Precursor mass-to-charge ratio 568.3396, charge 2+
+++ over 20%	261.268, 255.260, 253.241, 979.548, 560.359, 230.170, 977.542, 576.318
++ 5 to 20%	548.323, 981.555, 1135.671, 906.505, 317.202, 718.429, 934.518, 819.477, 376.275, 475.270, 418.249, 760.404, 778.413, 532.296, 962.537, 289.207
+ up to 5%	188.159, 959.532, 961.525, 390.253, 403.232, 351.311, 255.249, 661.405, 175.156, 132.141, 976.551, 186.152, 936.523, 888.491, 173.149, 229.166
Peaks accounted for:
m/z 376.275: y1 +K[TMT6plex]
m/z 560.359: y3 +PS
m/z 661.405: y4 +T
m/z 718.429: y5 +G
m/z 819.477: y6 +T
m/z 317.202: b1 +[TMT6plex]-S
m/z 418.249: b2 +T
m/z 475.270: b3 +G
m/z 576.318: b4 +T
m/z 760.404: b6 +PS
m/z 289.207: a1
m/z 390.253: a2
m/z 548.323: a4
m/z 1135.671: p
m/z 230.170: cleaved tag
Possible sequences:
1. [TMT6plex]-STGTPSK[TMT6plex] (prob. 0.98)
Chemical formula: C43[13C]8H88N10[15N]2O16
Monoisotopic mass: 1134.6650 Da
Bonds covered: 5 of 6
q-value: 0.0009
Precursor neutral mass: 1134.665 Da

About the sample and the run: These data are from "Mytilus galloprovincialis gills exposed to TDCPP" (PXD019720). The analysed material came from Mytilus galloprovincialis. The sample: run type: fraction series; material: gills; mixed conditions: control, solvent control (acetone) and TDCPP 10 µg/L at 7 and 28 days; extract: high pH reversed-phase peptide fraction; fraction: fraction 5. Protease used: trypsin. The measurements were made on LTQ Orbitrap Elite.